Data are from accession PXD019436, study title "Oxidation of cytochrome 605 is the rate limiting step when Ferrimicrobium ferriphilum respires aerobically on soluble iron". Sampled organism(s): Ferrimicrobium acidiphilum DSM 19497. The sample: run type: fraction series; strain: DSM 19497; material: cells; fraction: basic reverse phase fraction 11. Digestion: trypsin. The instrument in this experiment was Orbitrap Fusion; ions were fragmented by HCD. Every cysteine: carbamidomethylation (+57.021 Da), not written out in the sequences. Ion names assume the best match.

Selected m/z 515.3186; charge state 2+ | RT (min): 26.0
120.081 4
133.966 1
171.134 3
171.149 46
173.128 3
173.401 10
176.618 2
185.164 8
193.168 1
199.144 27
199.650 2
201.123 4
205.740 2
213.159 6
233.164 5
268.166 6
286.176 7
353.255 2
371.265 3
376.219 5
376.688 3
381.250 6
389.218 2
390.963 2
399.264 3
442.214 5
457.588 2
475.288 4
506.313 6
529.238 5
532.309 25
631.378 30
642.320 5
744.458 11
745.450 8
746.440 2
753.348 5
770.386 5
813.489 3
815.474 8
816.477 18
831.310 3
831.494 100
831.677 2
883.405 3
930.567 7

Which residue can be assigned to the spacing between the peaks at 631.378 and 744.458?
A residue mass of 113.084, that of leucine or isoleucine (L/I), matches the observed gap of 113.080.

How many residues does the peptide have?
The peptide is 11 residues long.

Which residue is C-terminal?
Residue: lysine (K).

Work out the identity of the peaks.
171.149 a(2) | 173.128 internal SI-CO | 185.164 internal IV-CO | 199.144 b(2) | 201.123 internal SI | 213.159 internal IV | 268.166 b(3)-H2O | 286.176 b(3) | 371.265 a(4) | 376.219 y(4) | 381.250 b(4)-H2O | 399.264 b(4) | 475.288 y(5) | 506.313 parent-H2O++ | 532.309 y(6) | 631.378 y(7) | 744.458 y(8) | 813.489 y(9)-H2O | 831.494 y(9) | 930.567 y(10)

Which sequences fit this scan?
VVSIVGVGATK - 99%

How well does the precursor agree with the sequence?
Computed m/z 515.3188, giving -0.3 ppm error.